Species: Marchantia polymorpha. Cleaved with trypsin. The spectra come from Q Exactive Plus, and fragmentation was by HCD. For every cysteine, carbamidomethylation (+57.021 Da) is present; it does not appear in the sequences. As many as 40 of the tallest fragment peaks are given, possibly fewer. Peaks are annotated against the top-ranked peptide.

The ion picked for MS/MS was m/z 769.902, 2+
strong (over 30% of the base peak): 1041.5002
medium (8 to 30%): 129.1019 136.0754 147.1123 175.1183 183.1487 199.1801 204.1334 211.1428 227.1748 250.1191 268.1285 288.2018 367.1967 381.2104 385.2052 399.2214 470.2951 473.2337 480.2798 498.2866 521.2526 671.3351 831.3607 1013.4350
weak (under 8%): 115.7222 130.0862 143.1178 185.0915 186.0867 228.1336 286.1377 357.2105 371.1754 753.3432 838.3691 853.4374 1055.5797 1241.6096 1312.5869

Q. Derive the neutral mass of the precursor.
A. 1537.789 Da, calculated as (m/z − 1.00728) × 2.

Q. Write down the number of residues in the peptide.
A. It contains 15 residues.

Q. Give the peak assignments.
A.
m/z 147.1123: y1 +K
m/z 204.1334: y2 +G
m/z 473.2337: y5 +PGD
m/z 671.3351: y7 +PT
m/z 831.3607: y8 +C
m/z 1041.5002: y10 +PL
m/z 521.2526: y10++
m/z 1241.6096: y12 +TV
m/z 211.1428: b2 +LP
m/z 399.2214: b4 +ST
m/z 498.2866: b5 +V
m/z 129.1019: y1-H2O
m/z 130.0862: y1-NH3
m/z 381.2104: b4-H2O
m/z 480.2798: b5-H2O
m/z 183.1487: a2
m/z 470.2951: a5
m/z 185.0915: int(PS)
m/z 268.1285: int(PST-H2O)
m/z 286.1377: int(PST)
m/z 371.1754: int(PLC)
m/z 385.2052: int(PSTV)

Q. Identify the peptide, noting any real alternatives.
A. {"LPSTVPLCPTPGDGK": "very likely"}

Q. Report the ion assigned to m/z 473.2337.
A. The ion observed at m/z 473.2337 is y5. It represents the last 5 residues (PGDGK), charge 1+.